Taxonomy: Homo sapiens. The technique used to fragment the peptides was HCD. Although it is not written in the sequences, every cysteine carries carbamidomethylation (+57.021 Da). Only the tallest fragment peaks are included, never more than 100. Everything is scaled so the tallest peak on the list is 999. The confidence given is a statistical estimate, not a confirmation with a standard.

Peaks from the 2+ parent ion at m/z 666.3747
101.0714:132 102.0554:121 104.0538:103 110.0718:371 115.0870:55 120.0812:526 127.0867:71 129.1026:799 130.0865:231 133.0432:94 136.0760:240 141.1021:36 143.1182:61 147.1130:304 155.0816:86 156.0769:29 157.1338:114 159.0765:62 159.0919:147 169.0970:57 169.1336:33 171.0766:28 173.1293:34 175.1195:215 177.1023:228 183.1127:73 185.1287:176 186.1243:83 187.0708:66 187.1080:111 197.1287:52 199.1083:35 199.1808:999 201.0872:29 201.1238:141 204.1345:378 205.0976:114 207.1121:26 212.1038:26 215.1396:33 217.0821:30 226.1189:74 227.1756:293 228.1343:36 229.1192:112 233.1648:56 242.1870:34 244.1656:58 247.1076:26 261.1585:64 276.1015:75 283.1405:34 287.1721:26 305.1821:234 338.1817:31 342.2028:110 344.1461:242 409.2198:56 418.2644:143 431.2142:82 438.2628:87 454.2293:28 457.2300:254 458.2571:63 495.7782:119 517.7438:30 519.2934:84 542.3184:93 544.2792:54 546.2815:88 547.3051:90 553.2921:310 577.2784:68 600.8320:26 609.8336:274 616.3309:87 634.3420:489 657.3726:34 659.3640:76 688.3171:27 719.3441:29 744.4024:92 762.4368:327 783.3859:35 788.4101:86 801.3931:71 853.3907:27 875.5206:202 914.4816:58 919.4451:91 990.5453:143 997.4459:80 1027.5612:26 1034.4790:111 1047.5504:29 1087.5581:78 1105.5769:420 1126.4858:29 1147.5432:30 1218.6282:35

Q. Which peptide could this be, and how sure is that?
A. LLDDLKSELTGK [99%]

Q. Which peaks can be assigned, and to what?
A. 102.0554 -> immonium E, 129.1026 -> y1-H2O+, 130.0865 -> y1-NH3+, 147.1130 -> y1+, 159.0765 -> int. TG, 186.1243 -> y2-H2O+, 187.1080 -> y2-NH3+, 197.1287 -> int. LT-H2O, 199.1808 -> a2+, 201.1238 -> int. LD-CO, 204.1345 -> y2+, 215.1396 -> int. LT, 217.0821 -> int. SE, 227.1756 -> b2+, 229.1192 -> int. LD, 242.1870 -> int. LK, 287.1721 -> y3-H2O+, 305.1821 -> y3+, 342.2028 -> b3+, 344.1461 -> int. LDD, 418.2644 -> y4+, 431.2142 -> int. SELT, 438.2628 -> y8++, 457.2300 -> b4+, 495.7782 -> y9++, 547.3051 -> y5+, 553.2921 -> y10++, 600.8320 -> y11-H2O++, 609.8336 -> y11++, 616.3309 -> y6-H2O+, 634.3420 -> y6+, 657.3726 -> precursor-H2O++, 762.4368 -> y7+, 875.5206 -> y8+, 914.4816 -> b8+, 990.5453 -> y9+, 1027.5612 -> b9+, 1087.5581 -> y10-H2O+, 1105.5769 -> y10+

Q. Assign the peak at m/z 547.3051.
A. What appears at m/z 547.3051 is y5+, namely the last 5 residues (ELTGK), charge 1+.

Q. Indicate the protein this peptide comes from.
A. Annexin A5 (ANXA5, P08758), residues 65 to 76.

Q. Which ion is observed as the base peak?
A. The peak at m/z 199.1808 is a2+: the first 2 residues (LL), charge 1+, minus CO.

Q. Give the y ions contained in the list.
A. y1, y2, y3, y4, y5, y6, y7, y8, y9, y10 and y11.